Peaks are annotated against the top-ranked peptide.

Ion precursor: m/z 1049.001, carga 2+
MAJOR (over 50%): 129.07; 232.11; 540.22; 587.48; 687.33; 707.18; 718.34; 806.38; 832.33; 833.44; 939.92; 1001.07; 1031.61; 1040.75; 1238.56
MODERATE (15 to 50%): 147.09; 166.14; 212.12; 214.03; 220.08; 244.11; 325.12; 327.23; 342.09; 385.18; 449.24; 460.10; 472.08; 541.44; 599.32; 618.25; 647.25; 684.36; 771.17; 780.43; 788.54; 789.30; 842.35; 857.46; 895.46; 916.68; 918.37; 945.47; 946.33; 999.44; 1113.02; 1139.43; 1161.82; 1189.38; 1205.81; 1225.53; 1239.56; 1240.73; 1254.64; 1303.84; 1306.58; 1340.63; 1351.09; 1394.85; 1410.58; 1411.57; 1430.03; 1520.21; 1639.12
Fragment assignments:
232.11 y(2) +GR
895.46 y(8)
1139.43 y(10) +ED
1238.56 y(11) +V
1410.58 y(13) +AT
687.33 b(6)
214.03 y(2)-H2O
842.35 b(8)-NH3
460.10 y(4) or b(4)
1239.56 y(11) isotope
1411.57 y(13) isotope
Top candidate: AMKENLATVEDNFSSIDGR
Probability correct: 90%
Modified residues: none | Calculated mass: 2095.9844 Da | Intensity explained: 16% | Cleavages seen: 5 of 18 | Measured neutral mass: 2095.987 Da | Residues the ladder does not order: A1-L6, A7-T8, E10-D11, N12-D17, G18-R19

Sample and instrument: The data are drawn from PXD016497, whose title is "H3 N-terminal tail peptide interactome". Taxonomy: Xenopus laevis. The study asks why the histone variant H3.3, and in particular its serine 31, is required for Xenopus gastrulation. Biotinylated H3.3 N-terminal tail peptides (wild type, S31A, phospho-mimic S31D) were used as baits in pull-downs from interphase or mitotic Xenopus egg extracts to identify proteins attracted or repelled by the S31 change. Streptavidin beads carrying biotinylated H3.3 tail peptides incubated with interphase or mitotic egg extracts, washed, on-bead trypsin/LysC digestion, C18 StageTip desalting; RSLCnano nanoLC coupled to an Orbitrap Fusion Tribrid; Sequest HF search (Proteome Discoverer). For digestion, trypsin was used. Fragmented using HCD. Expect fragment mass errors of up to 0.5 m/z.